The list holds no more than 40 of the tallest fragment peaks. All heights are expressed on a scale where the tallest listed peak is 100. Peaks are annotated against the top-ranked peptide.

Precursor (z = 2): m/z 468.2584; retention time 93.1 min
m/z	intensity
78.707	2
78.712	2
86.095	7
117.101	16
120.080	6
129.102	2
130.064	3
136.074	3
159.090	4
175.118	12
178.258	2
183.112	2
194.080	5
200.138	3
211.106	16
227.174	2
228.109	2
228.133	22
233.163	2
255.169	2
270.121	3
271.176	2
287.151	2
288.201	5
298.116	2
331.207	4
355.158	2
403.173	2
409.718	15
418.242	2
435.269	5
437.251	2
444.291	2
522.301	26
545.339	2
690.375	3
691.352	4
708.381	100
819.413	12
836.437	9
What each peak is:
175.118  y1 +R
288.201  y2 +L
435.269  y3 +F
522.301  y4 +S
708.381  y5 +W
836.437  y6 +Q
228.133  b2 +VQ
271.176  y2-NH3
418.242  y3-NH3
690.375  y5-H2O
691.352  y5-NH3
819.413  y6-NH3
409.718  y6-H2O^2
211.106  b2-NH3
200.138  a2
86.095  immonium L/I
120.080  immonium F
159.090  immonium W
Sequences that fit: {"VQWSFLR": "99%"}
Mods: none
Elemental formula: C45H66N12O10
Calculated mass: 934.5025 Da
Mass error: -0.3 ppm
Backbone bonds with an ion: 6 of 6
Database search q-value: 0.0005
Measured neutral mass: 934.502 Da
Residues whose order the peaks leave open: none

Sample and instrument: Yeast (Saccharomyces cerevisiae) strains expressing HA-tagged Tom40 or a Tom40-18 variant were compared with a pdr5-deletion strain carrying the empty p426-ADH vector, four replicates each. The design likely probes proteins associated with the mitochondrial outer membrane translocase Tom40. Conditions of this sample: organism: Saccharomyces cerevisiae. The protein sample was treated with trypsin for digestion. For these spectra the fragmentation method was HCD.